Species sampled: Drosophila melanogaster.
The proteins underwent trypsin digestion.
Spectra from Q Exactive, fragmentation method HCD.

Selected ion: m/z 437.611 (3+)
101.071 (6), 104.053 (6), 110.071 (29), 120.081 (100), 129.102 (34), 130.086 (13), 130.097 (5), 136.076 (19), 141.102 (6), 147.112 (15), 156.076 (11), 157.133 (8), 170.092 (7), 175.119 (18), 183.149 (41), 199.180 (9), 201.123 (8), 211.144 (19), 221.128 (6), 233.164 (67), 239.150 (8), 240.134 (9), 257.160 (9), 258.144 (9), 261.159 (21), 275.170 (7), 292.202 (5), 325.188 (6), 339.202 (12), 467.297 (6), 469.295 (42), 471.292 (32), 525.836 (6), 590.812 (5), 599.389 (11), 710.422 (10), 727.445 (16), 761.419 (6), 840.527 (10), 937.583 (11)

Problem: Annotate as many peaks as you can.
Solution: 101.07 is immonium Q, 120.08 is immonium F, 129.10 is y1-H2O, 130.09 is y1-NH3, 147.11 is y1, 183.15 is internal LP-CO, 211.14 is internal LP, 233.16 is a2, 257.16 is y2-H2O, 258.14 is y2-NH3, 261.16 is b2, 275.17 is y2, 325.19 is internal PVQ, 339.20 is internal PIQ, 467.30 is internal PIQK, 469.30 is b8^2, 471.29 is b4, 525.84 is y9^2, 599.39 is y5, 710.42 is y6-NH3, 727.45 is y6, 840.53 is b7, 937.58 is b8

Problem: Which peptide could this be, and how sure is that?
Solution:
* LFLPIQKPVQK: 0.99

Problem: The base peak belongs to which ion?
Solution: Assignment for m/z 120.081: immonium F, i.e. the immonium ion of phenylalanine.

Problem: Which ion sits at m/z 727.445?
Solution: m/z 727.445: y6, the last 6 residues (QKPVQK), charge 1+.